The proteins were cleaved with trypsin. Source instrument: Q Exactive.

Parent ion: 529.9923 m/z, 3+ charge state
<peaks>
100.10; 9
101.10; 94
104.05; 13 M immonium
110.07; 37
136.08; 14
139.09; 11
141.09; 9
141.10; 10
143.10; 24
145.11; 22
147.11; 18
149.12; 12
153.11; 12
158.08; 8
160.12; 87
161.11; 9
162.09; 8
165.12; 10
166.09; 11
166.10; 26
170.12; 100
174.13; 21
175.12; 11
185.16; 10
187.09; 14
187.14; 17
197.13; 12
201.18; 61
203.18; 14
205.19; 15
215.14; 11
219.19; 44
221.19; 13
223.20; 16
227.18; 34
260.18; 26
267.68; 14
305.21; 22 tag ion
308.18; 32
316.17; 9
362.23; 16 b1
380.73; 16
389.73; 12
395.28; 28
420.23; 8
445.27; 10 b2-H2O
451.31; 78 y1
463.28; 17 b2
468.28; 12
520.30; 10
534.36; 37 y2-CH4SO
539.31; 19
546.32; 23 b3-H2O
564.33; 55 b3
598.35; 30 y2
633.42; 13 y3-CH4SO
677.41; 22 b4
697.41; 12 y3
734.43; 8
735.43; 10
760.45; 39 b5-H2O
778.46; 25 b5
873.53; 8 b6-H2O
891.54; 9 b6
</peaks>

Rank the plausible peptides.
[iTRAQ8plex]-GTTITLVM[Oxidation]K[iTRAQ8plex] - secure

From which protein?
Endoplasmin (Hsp90, D2KQI8), residues 244 to 252 (not unique: other genes encoding it, 1).

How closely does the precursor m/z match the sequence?
The m/z calculates to 529.9915, so the error is +1.5 ppm.

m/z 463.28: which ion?
The peak at m/z 463.28 comes from b2, that is, the first 2 residues (GT), charge 1+.